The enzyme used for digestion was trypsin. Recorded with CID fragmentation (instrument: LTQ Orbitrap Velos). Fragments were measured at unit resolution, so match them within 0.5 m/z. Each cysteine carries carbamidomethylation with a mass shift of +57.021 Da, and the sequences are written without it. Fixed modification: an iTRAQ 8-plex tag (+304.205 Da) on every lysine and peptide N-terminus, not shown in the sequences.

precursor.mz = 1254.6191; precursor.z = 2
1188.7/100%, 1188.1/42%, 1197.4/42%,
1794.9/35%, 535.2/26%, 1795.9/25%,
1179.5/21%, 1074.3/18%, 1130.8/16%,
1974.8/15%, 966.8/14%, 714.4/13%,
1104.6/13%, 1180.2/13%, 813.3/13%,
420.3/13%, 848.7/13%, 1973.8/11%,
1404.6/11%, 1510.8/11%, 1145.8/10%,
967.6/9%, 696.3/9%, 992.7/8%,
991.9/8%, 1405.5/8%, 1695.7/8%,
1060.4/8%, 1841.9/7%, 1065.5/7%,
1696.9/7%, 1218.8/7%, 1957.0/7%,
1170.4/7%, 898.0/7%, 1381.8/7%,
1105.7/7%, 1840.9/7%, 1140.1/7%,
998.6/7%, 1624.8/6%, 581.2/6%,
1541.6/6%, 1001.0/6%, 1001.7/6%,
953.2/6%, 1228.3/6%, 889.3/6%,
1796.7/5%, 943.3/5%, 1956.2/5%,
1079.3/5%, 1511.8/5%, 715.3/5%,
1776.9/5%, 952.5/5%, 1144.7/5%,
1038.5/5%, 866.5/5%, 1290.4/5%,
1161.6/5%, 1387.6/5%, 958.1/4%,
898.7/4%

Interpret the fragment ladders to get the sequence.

Precursor at m/z 1254.6191 and 2+, hence neutral mass 2507.224 Da.

y ladder from the C-terminus, baseline water + proton = 19.018:
y(n) 714.4: +695.4 = an unread stretch
y(n) 813.3: +98.9 = V
y(n) 1404.6: +591.3 = an unread stretch
y(n) 1541.6: +137.0 = H
y(n) 1973.8: +432.2 = K(+304.21)
Interval from the last y ion to the full peptide (MH+): 534.4 = a gap (could be D + D, or E + T, or M + V, after taking off the terminal +304.21, in either order)

b series, N-terminal residue first, counted from a proton (1.007):
b1 420.3: +419.3 = D with the terminal +304.21
b2 535.2: +114.9 = D
b3 967.6: +432.4 = K(+304.21)
b4 1104.6: +137.0 = H
b5 1161.6: +57.0 = G
b6 1218.8: +57.2 = G
b7 1381.8: +163.0 = Y
b8 1510.8: +129.0 = E
b9 1624.8: +114.0 = N
b10 1695.7: +70.9 = A
b11 1794.9: +99.2 = V
Delta mass, final b ion to full peptide (MH+ minus water): 695.3 = an unread stretch

These steps get as far as DDKHGGYENAV{695.4}, leaving the gaps open.

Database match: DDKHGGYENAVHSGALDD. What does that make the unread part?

HSGALDD accounts for the 695.4 gap (calc. 695.287).
The whole peptide comes to 2507.214 Da, against 2507.224 measured.

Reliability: 0.90
Explained peaks: y7 = 714.4; y8 = 813.3; y14 = 1404.6; y15 = 1541.6; y16 = 1973.8; b1 = 420.3; b2 = 535.2; b3 = 967.6; b4 = 1104.6; b5 = 1161.6; b6 = 1218.8; b7 = 1381.8; b8 = 1510.8; b9 = 1624.8; b10 = 1695.7; b10++ = 848.7; b11 = 1794.9; b11++ = 898.0; b12++ = 966.8; b14++ = 1038.5; b15++ = 1074.3; b16++ = 1130.8; b17++ = 1188.1; y7-H2O = 696.3; y14-NH3 = 1387.6; y16-NH3 = 1957.0; b5-NH3 = 1144.7; b11-H2O = 1776.9; y7 isotope = 715.3; b4 isotope = 1105.7; y14 isotope = 1405.5; b8 isotope = 1511.8; b10 isotope = 1696.9; b11 isotope = 1795.9; y16 isotope = 1974.8